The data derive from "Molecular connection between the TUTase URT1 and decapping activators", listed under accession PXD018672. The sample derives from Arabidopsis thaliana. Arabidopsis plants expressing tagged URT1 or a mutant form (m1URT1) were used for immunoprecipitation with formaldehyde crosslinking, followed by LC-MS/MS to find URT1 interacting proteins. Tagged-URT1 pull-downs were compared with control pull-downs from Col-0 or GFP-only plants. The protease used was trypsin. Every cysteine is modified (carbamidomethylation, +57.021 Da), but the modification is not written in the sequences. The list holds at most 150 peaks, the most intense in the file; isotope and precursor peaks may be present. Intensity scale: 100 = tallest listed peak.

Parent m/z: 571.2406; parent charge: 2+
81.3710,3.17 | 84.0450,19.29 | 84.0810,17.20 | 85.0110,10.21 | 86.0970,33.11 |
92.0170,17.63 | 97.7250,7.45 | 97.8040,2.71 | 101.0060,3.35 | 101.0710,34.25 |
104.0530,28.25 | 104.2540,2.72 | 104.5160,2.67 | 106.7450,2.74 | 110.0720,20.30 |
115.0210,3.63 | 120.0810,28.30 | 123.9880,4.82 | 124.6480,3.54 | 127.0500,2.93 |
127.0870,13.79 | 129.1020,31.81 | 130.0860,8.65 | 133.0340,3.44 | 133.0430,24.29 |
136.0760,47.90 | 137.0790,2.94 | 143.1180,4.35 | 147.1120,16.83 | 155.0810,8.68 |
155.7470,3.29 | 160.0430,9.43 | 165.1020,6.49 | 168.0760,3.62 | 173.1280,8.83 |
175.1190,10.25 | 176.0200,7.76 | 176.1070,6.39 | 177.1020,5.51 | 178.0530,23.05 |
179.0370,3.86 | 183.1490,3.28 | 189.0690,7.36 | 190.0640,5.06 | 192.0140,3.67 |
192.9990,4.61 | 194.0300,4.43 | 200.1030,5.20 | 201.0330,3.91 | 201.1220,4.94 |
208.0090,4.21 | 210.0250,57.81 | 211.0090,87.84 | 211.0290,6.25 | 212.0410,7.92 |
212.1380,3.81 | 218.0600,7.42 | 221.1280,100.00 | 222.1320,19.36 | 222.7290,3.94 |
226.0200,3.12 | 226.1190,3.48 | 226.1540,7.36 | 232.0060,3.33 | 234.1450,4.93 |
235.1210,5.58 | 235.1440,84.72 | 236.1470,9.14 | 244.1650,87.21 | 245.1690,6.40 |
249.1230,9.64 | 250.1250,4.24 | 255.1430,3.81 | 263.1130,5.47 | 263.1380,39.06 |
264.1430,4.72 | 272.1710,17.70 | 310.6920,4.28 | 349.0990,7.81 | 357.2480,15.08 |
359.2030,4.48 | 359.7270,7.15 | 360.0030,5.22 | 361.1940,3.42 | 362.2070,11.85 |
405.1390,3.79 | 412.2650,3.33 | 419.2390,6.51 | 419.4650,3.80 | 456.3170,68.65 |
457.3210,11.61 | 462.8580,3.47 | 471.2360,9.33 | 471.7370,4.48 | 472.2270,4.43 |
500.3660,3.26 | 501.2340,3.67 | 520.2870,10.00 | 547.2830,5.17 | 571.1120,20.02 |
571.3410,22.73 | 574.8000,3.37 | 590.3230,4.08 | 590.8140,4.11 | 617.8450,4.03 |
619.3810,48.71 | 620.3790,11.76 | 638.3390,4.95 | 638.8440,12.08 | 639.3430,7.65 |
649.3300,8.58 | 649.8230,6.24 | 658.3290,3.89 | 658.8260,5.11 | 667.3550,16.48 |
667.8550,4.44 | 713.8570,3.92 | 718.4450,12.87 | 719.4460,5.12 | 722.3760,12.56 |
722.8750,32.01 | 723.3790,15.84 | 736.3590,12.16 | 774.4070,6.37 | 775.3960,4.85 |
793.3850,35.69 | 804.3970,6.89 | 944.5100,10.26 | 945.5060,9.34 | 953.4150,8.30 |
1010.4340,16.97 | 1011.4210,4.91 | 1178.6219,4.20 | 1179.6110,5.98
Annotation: y1+ +R 175.1190; y2+ +P 272.1710; y3+ +F 419.2390; y4+ +T 520.2870; y5+ +E 649.3300; y6+ +S 736.3590; y7+ +G 793.3850; y8+ +C 953.4150; y9+ +G 1010.4340; b2+ +MG 189.0690; b3+ +C 349.0990; y2-NH3+ 255.1430; imm E-H2O 84.0450; imm M 104.0530; imm F 120.0810; imm C(cam) 133.0430
Candidates, best first:
- MGCGSETFPR | 90%
PTMs: only the fixed ones
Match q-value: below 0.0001
Stretches of unproven order: none